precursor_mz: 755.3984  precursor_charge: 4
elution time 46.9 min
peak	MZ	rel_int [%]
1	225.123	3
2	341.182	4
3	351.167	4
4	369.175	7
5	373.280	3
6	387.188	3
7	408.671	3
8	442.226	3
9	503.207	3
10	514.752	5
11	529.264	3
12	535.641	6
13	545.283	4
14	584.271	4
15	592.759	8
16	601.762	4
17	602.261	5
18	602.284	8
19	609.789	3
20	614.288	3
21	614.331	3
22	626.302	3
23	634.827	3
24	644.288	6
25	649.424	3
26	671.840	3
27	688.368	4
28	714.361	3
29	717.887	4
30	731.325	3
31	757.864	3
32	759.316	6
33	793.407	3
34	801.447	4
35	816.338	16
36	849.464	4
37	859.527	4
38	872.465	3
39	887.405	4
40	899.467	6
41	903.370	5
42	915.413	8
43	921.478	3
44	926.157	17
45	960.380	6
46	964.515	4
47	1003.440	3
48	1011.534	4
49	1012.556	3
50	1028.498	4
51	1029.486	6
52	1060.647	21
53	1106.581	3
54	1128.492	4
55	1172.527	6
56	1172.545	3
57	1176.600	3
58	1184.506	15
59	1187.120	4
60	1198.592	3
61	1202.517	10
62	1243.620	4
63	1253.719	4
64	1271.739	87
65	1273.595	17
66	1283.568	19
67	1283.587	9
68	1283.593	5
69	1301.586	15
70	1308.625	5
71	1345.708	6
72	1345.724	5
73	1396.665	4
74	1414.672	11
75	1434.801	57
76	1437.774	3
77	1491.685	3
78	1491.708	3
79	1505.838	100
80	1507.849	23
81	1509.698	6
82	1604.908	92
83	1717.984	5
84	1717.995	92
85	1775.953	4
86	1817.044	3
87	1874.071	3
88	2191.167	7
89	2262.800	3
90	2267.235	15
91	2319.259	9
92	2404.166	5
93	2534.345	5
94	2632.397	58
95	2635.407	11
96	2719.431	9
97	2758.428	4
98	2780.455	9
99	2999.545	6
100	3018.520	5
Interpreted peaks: 373.280: y3 | 649.424: y5 | 1060.647: y9 | 1271.739: y11 | 1434.801: y12 | 1505.838: y13 | 1604.908: y14 | 535.641: y14³⁺ | 1717.984: y15 | 1817.044: y16 | 1874.071: y17 | 2191.167: y20 | 2319.259: y21 | 2632.397: y24 | 2719.431: y25 | 926.157: y26³⁺ | 387.188: b4 | 1202.517: b12 | 601.762: b12²⁺ | 1301.586: b13 | 1414.672: b14 | 1028.498: b20²⁺ | 1253.719: y11-H2O | 2758.428: y26-H2O | 225.123: b2-H2O | 369.175: b4-H2O | 1184.506: b12-H2O | 592.759: b12-H2O²⁺ | 1283.568: b13-H2O | 1396.665: b14-H2O | 1273.595: a13 | 529.264: internal PSQ[+0.9840]KS | 644.288: internal PSQ[+0.9840]KSD | 688.368: internal PAKDYL | 602.261: b12²⁺ iso1
Call: ELGSPSQ[+0.9840]KSDDGVLVAYPNPAKDYLIIK, 85%
Mods: deamidation on Q7
Formula: C136H216N32O45
Monoisotopic mass: 3017.5597 Da
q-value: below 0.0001
Measured neutral mass: 3017.564 Da
Order taken from the database: E1-L2, P5-Q7, S9-D11, P18-N19, A21-D23, Y24-L25, I26-K28

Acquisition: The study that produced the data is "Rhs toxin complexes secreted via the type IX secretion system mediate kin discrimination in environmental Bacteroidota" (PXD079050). organism=Chryseobacterium nematophagum. Experimental condition: material: culture supernatant (secreted proteins); genotype: wild type; time: overnight culture; extract: TCA precipitation. Proteolytic enzyme: trypsin. MS used: timsTOF HT.